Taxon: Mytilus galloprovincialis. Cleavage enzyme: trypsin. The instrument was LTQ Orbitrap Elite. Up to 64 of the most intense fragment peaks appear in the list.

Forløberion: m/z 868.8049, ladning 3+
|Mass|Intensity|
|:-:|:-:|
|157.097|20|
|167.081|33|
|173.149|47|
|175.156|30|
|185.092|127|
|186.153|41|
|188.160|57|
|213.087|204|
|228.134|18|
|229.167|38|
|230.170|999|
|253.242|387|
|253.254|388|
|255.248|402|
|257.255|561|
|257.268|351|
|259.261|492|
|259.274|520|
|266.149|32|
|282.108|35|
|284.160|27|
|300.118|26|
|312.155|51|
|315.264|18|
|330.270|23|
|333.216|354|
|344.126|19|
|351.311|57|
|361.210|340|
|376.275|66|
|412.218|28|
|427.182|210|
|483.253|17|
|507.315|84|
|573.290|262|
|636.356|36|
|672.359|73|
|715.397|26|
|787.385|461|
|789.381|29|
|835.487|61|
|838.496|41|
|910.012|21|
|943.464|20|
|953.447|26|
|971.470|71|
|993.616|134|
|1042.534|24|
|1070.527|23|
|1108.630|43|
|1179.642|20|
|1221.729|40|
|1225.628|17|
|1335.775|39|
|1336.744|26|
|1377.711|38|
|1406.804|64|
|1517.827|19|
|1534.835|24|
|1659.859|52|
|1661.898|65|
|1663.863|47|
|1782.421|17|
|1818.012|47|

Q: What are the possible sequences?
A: (+229.16)-MPDVDPSVQANLDK(+229.16)EMK(+229.16)
Assignment confidence: high

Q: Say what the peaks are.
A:
ion	m/z
tag ion	230.170
b5	787.385
a1	333.216
b1	361.210
b3	573.290
internal PDVD	427.182
y4	993.616
y2	507.315
b4	672.359
b7	971.470
y1	376.275
y8	1406.804
internal PDV	312.155
y12	1818.012
y6	1221.729
y7	1335.775
y3	636.356
internal DPS-H2O	282.108
internal PSV-H2O	266.149
internal PSVQ	412.218
internal PSV	284.160
internal DPS	300.118
y9-NH3	1517.827
internal PSVQA	483.253